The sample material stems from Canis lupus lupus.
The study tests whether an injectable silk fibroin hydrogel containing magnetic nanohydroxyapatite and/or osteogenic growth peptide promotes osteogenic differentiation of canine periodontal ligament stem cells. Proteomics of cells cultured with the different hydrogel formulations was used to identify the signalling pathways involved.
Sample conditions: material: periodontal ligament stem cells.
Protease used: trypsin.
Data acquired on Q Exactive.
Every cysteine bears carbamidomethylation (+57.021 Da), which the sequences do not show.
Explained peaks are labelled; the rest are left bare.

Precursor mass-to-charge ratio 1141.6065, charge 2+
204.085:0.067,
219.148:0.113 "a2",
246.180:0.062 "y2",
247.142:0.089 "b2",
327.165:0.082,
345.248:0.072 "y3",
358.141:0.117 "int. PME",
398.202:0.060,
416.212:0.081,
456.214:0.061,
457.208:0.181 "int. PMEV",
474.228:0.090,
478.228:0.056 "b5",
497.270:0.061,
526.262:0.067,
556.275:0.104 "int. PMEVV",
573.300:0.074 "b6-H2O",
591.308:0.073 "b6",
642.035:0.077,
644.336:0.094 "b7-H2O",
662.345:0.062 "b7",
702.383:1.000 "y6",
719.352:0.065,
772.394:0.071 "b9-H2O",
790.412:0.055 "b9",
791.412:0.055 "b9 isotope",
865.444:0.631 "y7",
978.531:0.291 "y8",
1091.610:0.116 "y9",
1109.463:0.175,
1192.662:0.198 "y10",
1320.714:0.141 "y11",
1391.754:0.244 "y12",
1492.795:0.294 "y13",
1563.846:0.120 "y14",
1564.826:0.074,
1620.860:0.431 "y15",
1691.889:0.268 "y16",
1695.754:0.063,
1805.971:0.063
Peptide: FVSGSLAGATAQTIIYPMEVVK - 99%
PTMs: none
Mass error: -1.9 ppm
Bonds covered: 15 of 21
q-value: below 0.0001
Neutral mass: 2281.198 Da
Order not fixed by the main ion series: F1-V2, S3-S5, P17-E19, V21-K22